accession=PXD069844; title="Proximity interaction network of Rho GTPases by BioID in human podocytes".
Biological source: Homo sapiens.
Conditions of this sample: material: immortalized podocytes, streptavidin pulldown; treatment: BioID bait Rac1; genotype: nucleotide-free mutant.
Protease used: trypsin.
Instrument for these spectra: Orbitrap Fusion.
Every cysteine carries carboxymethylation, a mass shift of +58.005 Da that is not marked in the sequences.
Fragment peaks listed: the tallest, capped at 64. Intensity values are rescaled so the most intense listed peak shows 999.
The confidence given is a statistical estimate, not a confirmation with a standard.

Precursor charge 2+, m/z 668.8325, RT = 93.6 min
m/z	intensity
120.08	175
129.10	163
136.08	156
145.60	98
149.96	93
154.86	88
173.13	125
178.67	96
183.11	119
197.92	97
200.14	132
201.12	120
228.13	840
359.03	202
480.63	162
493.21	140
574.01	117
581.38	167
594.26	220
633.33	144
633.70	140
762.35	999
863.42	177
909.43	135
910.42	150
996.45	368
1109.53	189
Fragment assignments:
493.21 → y4
594.26 → y5
762.35 → y7
996.45 → y9
1109.53 → y10
228.13 → b2
129.10 → y1-H2O
200.14 → a2
173.13 → int(IS-CO)
183.11 → int(IS-H2O)
201.12 → int(IS)
120.08 → imm. F
Peptide call: LNISFPATGCQK
Confidence: 99%
Modifications: only the fixed ones
Elemental formula: C58H93N15O19S
Calculated mass: 1335.6493 Da
Mass error: +0.9 ppm
Share of listed intensity explained: 64%
Backbone bonds with an ion: 5 of 11
Taxon: Homo sapiens
Order not fixed by the main ion series: L1-N2, S4-F5, P6-A7, G9-K12